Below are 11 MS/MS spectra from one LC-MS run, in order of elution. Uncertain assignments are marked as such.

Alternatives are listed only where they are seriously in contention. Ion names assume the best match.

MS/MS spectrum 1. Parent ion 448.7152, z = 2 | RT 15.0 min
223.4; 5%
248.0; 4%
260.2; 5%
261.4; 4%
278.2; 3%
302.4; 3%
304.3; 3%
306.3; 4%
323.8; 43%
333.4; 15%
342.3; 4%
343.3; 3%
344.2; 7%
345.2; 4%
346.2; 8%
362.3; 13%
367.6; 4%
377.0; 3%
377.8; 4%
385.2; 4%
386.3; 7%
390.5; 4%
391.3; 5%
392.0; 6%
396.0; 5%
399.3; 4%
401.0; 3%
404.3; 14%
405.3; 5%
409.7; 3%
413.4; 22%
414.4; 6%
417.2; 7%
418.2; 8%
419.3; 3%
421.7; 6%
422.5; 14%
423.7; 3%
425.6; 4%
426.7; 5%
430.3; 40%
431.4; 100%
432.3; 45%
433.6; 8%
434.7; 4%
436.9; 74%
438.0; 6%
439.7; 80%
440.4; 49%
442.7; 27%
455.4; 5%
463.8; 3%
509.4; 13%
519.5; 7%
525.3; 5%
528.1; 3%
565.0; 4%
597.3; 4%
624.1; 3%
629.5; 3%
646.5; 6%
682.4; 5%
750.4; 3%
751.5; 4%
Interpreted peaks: 362.3 -> y3; 509.4 -> y4; 646.5 -> y5; 323.8 -> y5^2; 750.4 -> b6; 439.7 -> precursor-H2O^2
Candidates:
1. SYHFTNK (confidence 80%)

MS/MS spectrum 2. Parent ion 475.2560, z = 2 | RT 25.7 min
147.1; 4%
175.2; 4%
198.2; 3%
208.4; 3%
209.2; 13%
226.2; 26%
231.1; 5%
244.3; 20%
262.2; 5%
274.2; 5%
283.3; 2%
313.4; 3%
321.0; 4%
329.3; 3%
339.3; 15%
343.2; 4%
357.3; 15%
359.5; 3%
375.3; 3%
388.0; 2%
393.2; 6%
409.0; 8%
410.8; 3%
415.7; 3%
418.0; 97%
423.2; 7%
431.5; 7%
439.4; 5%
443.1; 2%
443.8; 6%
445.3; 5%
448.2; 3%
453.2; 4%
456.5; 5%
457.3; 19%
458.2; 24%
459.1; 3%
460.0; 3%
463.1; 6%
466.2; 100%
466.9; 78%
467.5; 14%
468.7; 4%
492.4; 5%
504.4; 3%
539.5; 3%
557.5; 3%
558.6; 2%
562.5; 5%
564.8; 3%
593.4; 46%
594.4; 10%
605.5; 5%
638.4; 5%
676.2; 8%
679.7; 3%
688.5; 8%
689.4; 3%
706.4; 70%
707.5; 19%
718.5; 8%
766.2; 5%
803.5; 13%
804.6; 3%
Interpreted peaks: 147.1 -> y1; 262.2 -> y2; 393.2 -> y3; 492.4 -> y4; 593.4 -> y5; 706.4 -> y6; 418.0 -> y7^2; 244.3 -> b2; 357.3 -> b3; 458.2 -> b4; 557.5 -> b5; 803.5 -> b7; 375.3 -> y3-H2O; 226.2 -> b2-H2O; 339.3 -> b3-H2O; 329.3 -> a3; 466.2 -> precursor-H2O^2; 459.1 -> b4 M+1; 594.4 -> y5 M+1; 707.5 -> y6 M+1; 804.6 -> b7 M+1
Candidates:
1. DKLTVMDK (confidence 98%)
Modifications: none
Intensity explained: 63%
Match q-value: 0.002
Residues the ladder does not order: none

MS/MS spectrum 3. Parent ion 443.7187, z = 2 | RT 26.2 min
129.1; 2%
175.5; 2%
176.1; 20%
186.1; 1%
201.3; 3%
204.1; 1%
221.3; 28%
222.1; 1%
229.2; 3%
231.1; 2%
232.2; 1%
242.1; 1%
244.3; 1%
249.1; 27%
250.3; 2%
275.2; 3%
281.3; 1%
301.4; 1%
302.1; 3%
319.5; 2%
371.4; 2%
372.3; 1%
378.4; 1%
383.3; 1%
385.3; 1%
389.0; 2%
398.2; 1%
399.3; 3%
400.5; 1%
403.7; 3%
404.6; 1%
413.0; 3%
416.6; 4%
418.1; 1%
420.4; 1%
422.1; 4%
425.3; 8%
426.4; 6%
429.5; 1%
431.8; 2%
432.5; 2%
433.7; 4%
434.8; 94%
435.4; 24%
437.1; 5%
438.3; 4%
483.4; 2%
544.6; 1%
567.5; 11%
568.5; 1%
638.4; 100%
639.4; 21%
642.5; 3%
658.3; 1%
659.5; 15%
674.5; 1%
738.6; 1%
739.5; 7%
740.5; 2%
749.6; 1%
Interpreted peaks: 275.2 -> y3; 567.5 -> y5; 638.4 -> y6; 739.5 -> y7; 249.1 -> b2; 302.1 -> b3-H2O; 221.3 -> a2; 434.8 -> precursor-H2O^2; 568.5 -> y5 M+1; 639.4 -> y6 M+1
Candidates:
1. FTAEYAGK (confidence 99%)
Modifications: none
Intensity explained: 65%
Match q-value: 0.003
Residues the ladder does not order: E4-Y5, A6-K8

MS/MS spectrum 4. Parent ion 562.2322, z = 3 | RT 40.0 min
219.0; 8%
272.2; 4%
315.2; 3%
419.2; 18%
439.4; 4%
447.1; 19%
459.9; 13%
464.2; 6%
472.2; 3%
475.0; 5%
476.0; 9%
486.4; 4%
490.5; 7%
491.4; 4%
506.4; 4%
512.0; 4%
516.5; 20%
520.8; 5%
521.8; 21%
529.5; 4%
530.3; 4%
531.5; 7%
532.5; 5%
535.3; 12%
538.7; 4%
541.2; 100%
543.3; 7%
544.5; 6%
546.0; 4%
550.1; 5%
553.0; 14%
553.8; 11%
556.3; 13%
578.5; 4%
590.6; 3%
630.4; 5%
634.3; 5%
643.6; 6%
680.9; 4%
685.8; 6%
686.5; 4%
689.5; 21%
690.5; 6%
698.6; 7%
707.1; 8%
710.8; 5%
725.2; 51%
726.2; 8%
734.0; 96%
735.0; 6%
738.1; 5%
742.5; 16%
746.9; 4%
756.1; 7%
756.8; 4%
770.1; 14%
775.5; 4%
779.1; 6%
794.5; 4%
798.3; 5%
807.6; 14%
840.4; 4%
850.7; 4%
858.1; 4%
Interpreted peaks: no ion series assigned
Candidates: unassigned

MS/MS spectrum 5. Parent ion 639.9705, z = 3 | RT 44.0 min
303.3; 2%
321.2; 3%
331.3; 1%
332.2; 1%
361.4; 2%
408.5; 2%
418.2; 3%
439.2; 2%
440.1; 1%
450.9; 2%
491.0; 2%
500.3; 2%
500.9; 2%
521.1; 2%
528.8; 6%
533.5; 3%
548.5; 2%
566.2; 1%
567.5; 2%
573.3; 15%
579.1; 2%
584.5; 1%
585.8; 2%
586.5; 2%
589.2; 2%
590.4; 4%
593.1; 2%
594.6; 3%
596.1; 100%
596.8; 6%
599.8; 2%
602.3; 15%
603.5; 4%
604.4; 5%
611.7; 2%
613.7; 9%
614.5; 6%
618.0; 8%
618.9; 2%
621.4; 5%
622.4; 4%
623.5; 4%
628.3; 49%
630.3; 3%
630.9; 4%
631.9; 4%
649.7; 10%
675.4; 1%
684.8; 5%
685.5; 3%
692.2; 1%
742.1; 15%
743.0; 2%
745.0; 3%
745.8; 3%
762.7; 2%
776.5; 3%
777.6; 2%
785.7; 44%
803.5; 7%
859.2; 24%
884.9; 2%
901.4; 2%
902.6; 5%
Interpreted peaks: 528.8 -> y10^2; 613.7 -> y12^2; 649.7 -> y13^2; 742.1 -> y15^2; 785.7 -> y16^2; 859.2 -> y17^2; 573.3 -> y17^3; 602.3 -> y18^3; 621.4 -> b7; 630.3 -> y6-H2O; 596.1 -> y18-H2O^3; 418.2 -> b5-H2O
Candidates:
1. GGSFSNAAGLGVHDDGDTLK (confidence 99%)
Modifications: none
Intensity explained: 57%
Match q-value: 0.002
Residues the ladder does not order: N6-A7, G9-L10, G11-K20

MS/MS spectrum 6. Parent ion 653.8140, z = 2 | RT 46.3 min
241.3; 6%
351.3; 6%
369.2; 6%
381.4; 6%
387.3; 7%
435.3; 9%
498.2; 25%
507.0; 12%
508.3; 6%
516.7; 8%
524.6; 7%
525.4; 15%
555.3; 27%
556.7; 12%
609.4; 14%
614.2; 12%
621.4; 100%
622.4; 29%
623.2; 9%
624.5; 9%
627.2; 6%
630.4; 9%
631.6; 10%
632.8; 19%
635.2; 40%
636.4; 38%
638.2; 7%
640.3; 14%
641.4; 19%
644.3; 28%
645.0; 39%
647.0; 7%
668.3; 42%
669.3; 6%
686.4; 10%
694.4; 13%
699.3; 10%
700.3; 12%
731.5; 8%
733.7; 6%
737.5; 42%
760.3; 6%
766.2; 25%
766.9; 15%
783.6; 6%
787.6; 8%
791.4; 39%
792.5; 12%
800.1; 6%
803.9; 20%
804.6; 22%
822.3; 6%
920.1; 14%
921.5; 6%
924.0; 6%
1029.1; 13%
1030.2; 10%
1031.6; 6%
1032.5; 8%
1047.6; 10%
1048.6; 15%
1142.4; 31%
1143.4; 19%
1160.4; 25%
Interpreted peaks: 621.4 -> y5; 791.4 -> y7; 1048.6 -> y9; 686.4 -> b6; 1160.4 -> b10; 1031.6 -> y9-NH3; 369.2 -> b3-H2O; 498.2 -> b4-H2O; 555.3 -> b5-H2O; 668.3 -> b6-H2O; 1142.4 -> b10-H2O; 645.0 -> precursor-H2O^2; 622.4 -> y5 M+1; 792.5 -> y7 M+1; 1143.4 -> b10-H2O M+1
Candidates:
1. EEQEGIDM[Oxidation]VLK (confidence 90%)
Modifications: oxidation on M8
Intensity explained: 41%
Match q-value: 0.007
Residues the ladder does not order: Q3-E4, G5-I6, D7-L10

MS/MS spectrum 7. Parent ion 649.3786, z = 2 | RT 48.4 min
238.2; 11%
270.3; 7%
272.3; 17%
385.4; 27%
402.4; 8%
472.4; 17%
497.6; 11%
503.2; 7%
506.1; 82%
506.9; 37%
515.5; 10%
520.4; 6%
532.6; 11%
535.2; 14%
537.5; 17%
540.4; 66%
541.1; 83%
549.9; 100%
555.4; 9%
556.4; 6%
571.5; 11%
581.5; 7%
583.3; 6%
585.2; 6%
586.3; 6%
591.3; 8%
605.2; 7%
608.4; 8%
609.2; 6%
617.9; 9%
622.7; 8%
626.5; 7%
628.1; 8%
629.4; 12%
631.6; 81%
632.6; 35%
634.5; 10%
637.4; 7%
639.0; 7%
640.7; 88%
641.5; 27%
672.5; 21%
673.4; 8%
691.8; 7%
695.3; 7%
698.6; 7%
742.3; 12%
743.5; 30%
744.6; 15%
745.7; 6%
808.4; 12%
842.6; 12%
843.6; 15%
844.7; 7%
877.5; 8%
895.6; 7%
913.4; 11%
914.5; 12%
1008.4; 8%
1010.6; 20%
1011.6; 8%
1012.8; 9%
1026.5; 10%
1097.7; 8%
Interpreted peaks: no ion series assigned
Candidates: unknown

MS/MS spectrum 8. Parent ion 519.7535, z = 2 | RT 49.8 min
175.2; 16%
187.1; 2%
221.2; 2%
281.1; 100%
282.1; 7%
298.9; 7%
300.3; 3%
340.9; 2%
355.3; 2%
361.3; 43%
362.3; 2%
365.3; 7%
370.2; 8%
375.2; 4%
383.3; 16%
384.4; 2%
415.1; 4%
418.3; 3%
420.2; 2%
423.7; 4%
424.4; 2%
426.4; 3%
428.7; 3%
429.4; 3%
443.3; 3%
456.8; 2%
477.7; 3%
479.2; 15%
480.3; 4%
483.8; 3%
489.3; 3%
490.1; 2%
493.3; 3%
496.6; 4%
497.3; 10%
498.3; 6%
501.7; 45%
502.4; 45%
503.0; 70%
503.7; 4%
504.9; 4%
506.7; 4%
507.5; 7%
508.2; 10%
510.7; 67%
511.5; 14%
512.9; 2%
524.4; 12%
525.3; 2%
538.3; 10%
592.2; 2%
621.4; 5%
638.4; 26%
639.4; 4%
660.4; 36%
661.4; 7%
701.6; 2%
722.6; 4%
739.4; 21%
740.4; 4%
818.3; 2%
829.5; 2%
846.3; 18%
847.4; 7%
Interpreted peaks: 175.2 -> y1; 361.3 -> y2; 524.4 -> y3; 638.4 -> y4; 739.4 -> y5; 187.1 -> b2; 300.3 -> b3; 621.4 -> y4-NH3; 383.3 -> b4-H2O; 497.3 -> b5-H2O; 660.4 -> b6-H2O; 510.7 -> precursor-H2O^2; 362.3 -> y2 M+1; 384.4 -> b4-H2O M+1; 525.3 -> y3 M+1; 639.4 -> y4 M+1; 740.4 -> y5 M+1
Candidates:
1. EGLTNYWR (confidence 95%)
Modifications: none
Intensity explained: 37%
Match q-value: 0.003
Residues the ladder does not order: E1-G2

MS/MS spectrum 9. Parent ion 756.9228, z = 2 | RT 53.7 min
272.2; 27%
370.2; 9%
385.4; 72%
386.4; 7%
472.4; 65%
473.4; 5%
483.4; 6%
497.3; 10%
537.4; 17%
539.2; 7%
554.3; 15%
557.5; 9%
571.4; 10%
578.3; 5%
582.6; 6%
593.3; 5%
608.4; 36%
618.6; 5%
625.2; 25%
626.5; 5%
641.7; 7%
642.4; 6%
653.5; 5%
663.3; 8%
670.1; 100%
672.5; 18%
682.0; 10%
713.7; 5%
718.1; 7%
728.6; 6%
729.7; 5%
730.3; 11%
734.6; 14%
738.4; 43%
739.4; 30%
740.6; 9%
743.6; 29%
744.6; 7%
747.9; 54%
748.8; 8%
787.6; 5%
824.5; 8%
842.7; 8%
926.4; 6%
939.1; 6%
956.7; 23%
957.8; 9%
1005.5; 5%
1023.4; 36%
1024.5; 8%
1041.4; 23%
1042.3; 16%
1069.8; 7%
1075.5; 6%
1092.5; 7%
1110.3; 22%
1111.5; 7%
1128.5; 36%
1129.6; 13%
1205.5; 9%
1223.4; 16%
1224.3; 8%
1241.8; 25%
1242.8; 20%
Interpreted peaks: no ion series assigned
Candidates: no confident match

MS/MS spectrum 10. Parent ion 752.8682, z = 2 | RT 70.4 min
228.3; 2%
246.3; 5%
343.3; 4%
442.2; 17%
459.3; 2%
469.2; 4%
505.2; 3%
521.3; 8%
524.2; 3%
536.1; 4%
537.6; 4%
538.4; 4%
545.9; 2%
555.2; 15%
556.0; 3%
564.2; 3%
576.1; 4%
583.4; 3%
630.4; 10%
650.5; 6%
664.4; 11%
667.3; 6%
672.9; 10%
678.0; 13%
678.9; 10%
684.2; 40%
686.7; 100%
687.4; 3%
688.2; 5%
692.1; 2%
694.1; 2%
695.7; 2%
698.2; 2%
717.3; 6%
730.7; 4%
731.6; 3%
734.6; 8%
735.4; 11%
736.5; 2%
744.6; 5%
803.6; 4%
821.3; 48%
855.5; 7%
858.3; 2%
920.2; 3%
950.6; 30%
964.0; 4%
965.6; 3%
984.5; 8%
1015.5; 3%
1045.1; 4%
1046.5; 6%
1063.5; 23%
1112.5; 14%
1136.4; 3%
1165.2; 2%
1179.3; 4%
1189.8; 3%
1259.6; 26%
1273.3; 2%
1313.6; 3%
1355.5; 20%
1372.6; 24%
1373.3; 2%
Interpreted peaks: no ion series assigned
Candidates: unassigned

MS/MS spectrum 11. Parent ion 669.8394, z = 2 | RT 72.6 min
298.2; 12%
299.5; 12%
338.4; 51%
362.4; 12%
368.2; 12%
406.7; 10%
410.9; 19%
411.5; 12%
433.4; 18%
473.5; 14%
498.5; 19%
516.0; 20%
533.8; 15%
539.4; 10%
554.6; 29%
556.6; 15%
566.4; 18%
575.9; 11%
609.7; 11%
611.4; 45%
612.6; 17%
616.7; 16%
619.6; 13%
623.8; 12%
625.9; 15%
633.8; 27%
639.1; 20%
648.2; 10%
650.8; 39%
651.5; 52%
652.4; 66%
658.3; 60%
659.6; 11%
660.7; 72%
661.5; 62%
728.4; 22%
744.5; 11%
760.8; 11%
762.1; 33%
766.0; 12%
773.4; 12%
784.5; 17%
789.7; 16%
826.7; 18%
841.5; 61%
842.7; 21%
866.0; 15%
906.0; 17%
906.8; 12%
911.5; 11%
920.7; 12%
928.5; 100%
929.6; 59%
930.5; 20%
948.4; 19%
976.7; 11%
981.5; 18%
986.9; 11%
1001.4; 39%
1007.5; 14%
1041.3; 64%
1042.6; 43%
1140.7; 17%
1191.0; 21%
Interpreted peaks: no ion series assigned
Candidates: no confident match

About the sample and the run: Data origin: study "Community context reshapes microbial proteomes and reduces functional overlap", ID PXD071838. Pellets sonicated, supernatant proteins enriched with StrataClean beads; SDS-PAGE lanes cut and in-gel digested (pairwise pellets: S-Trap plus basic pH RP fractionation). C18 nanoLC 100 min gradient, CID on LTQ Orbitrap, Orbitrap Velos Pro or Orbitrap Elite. Protease used: trypsin. Fragmentation by CID. The fragment scans are low resolution (about ±0.5 m/z).